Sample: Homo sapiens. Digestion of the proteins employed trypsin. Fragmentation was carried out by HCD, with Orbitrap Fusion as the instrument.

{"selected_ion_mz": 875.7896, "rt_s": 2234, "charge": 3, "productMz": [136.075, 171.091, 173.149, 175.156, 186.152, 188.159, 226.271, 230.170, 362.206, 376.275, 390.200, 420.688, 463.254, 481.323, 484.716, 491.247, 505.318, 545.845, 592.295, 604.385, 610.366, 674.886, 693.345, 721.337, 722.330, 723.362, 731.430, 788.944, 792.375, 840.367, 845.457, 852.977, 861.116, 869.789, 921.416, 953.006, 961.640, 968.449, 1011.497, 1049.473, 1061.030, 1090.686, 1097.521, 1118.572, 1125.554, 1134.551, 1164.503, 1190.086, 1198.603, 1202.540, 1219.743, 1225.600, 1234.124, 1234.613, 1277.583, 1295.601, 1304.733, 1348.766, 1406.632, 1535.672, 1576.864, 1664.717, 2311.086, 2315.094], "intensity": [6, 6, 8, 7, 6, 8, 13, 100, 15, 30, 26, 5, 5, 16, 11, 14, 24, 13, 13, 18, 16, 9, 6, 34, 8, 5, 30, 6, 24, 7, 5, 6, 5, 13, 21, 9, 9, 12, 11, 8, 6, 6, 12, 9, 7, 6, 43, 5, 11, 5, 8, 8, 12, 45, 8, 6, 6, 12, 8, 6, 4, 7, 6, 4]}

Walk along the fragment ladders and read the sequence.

The precursor at m/z 875.7896 with charge 3+ has a neutral mass of 2624.347 Da.

We read the y series from the C-terminus, starting from water plus a proton (19.018):
y1 376.275: +357.257 = K(+229.16)
y2 505.318: +129.043 = E
y3 604.385: +99.067 = V
y4 961.640: +357.255 = K(+229.16)
y5 1090.686: +129.046 = E
y7 1348.766: +258.080 = tentatively E + E
y9 1576.864: +228.098 = a gap that fits D + L/I, or E + V, or M + P, or N + N (order open)
What remains between the final y ion and the whole peptide (MH+)? 1048.49 = an unread stretch

The b ions, taken from the N-terminus, build up from a proton (1.007):
b1 390.200: +389.193 = C(+57.02) with the terminal +229.16
b2 491.247: +101.047 = T
b3 592.295: +101.048 = T
b4 721.337: +129.042 = E
b5 792.375: +71.038 = A
b6 921.416: +129.041 = E
b7 1049.473: +128.057 = Q
b8 1164.503: +115.030 = D
b9 1277.583: +113.080 = L/I
b10 1406.632: +129.049 = E
b11 1535.672: +129.040 = E
b12 1664.717: +129.045 = E

The matched sequence, (tmt)-C(cam)TTEAEQDIEEEK(tmt)VEK(tmt), has a theoretical mass of 2624.346 Da. The ladders do not distinguish L from I.

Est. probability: 0.99
Ion assignments:
- tag ion, 230.170
- b8, 1164.503
- b4, 721.337
- y1, 376.275
- y8++, 731.430
- b1, 390.200
- b5, 792.375
- y2, 505.318
- b6, 921.416
- y3, 604.385
- y4++, 481.323
- y6++, 610.366
- a1, 362.206
- b2, 491.247
- y5++, 545.845
- b3, 592.295
- precursor-H2O+++, 869.789
- y7, 1348.766
- b13++, 1011.497
- y12++, 953.006
- y15++, 1118.572
- y7++, 674.886
- y4, 961.640
- b7, 1049.473
- b10, 1406.632
- b9, 1277.583
- b15++, 1125.554
- b12, 1664.717
- y5, 1090.686
- b11, 1535.672
- y10++, 852.977
- a4, 693.345
- b14++, 1061.030
- y9++, 788.944
- a2, 463.254
- y9, 1576.864